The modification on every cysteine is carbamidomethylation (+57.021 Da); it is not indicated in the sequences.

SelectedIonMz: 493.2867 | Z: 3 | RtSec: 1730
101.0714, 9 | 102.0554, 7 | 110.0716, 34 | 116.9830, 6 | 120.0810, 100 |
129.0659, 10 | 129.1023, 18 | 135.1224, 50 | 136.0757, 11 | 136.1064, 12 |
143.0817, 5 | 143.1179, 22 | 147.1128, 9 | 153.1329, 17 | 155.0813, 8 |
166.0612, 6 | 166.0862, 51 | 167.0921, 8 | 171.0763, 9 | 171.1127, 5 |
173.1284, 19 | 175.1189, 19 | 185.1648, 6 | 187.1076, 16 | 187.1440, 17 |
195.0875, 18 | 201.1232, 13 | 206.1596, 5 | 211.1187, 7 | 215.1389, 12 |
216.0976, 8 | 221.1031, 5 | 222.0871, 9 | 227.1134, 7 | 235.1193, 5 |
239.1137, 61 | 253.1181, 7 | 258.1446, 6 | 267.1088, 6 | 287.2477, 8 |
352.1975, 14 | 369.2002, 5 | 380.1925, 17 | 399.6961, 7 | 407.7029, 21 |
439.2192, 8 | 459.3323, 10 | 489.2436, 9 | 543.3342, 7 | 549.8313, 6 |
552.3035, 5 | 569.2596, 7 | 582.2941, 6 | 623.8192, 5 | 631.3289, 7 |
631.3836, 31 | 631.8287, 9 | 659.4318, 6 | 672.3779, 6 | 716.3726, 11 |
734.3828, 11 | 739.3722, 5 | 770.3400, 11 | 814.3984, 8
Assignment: IEHPGLSIGDTAK(+6.02)K(+6.02) (fair)
Peak labels: imm(E) = 102.06, imm(H) = 110.07, y1-H2O+ = 135.12, y1-NH3+ = 136.11, y1+ = 153.13, a2+ = 215.14, internal-GLS = 258.14, y2+ = 287.25, a3+ = 352.20, b3+ = 380.19, y4+ = 459.33, y11++ = 549.83, y6+ = 631.38, b7-H2O+ = 716.37, b7+ = 734.38

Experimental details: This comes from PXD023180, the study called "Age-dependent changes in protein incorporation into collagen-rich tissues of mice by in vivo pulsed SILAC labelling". Origin (species): Mus musculus. Sample conditions: treatment: pulsed SILAC heavy lysine diet. Enzyme: trypsin. The fragmentation method was HCD.